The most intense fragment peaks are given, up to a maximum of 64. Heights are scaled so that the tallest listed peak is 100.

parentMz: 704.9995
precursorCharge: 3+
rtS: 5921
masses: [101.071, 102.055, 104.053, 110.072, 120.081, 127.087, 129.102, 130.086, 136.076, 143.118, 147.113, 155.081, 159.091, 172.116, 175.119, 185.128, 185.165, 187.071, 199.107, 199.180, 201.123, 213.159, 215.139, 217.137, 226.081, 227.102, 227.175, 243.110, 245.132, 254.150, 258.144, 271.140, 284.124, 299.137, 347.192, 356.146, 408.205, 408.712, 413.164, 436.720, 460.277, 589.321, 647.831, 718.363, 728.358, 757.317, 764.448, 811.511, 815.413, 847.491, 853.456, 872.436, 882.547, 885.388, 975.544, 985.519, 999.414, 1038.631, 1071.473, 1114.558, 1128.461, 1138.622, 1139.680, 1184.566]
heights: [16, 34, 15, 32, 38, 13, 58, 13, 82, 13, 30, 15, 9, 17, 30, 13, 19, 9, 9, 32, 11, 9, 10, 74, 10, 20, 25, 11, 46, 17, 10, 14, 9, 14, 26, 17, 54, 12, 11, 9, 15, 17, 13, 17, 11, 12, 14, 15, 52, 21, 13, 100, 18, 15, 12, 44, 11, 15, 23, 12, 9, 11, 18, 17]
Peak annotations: 872.44 y8; 136.08 immonium Y; 217.14 a2; 129.10 y1-H2O; 408.21 y7++; 815.41 y7; 245.13 b2; 985.52 y9; 102.06 immonium E; 147.11 y1; 347.19 y3; 227.10 internal-PE; 718.36 y6; 356.15 internal-PEE; 589.32 y5; 101.07 immonium Q; 155.08 internal-GP; 460.28 y4; 104.05 immonium M; 127.09 internal-GP-CO; 130.09 y1-NH3; 185.13 internal-IA; 757.32 b6; 1114.56 y10; 243.11 internal-NQ; 999.41 b8; 413.16 internal-GPEE; 258.14 y2-H2O; 284.12 internal-GPE; 1128.46 b9; 436.72 y8++; 187.07 internal-GE; 199.11 internal-PE-CO
Best hit: MLYYGENQELGPEEIAEK
Certainty: 0.99
PTMs: none; Molecular formula: C93H141N21O33S; Precursor error: +2.1 ppm; Matched intensity: 63%; Cleavages seen: 11 of 17; Source protein: Laminin subunit alpha-4 (Lama4, P97927); Protein positions: 395-412; Taxon: Mus musculus; Residues whose order the peaks leave open: M1-L2, Y3-E6, N7-Q8, A16-E17

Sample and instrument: Sample from Mus musculus. The sample: genotype: wild type; material: bladder; extract: integral membrane fraction (carbonate-extracted); time: adult. Digestion was done with trypsin.